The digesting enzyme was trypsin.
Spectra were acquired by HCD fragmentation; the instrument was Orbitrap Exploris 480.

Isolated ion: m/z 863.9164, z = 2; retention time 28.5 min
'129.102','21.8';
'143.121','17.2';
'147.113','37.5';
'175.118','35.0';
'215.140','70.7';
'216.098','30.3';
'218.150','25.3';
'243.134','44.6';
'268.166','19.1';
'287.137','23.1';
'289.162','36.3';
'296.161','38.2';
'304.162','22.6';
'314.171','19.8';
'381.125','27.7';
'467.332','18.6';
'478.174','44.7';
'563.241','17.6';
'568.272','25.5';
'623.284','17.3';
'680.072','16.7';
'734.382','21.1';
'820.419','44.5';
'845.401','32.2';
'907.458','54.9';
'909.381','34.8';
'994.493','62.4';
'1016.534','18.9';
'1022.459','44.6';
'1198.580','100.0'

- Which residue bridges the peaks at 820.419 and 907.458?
  Observed difference: 87.039. Matching residue: serine (S). Residue mass: 87.032.

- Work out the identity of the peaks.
  y1 +K	147.113
y2 +A	218.150
y8	820.419
y9 +S	907.458
y10 +S	994.493
y12 +GF	1198.580
b2 +EL	243.134
b3 +A	314.171
y1-H2O	129.102
b3-H2O	296.161
b6-H2O	568.272
a2	215.140
internal SQ	216.098
internal ASQ	287.137

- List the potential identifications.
    ELASQGFSSSSSNNIAK: 99%

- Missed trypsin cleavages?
  None.

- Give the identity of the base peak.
  m/z 1198.580 is identified as y12, representing the last 12 residues (GFSSSSSNNIAK), charge 1+.

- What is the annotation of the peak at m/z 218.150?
  For m/z 218.150, the assignment is y2: the last 2 residues (AK), charge 1+.

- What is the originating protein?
  OVARIAN TUMOR DOMAIN-containing deubiquitinating enzyme 5 (OTU5, Q9LYC7), residues 86 to 102 (shared; other genes: 2).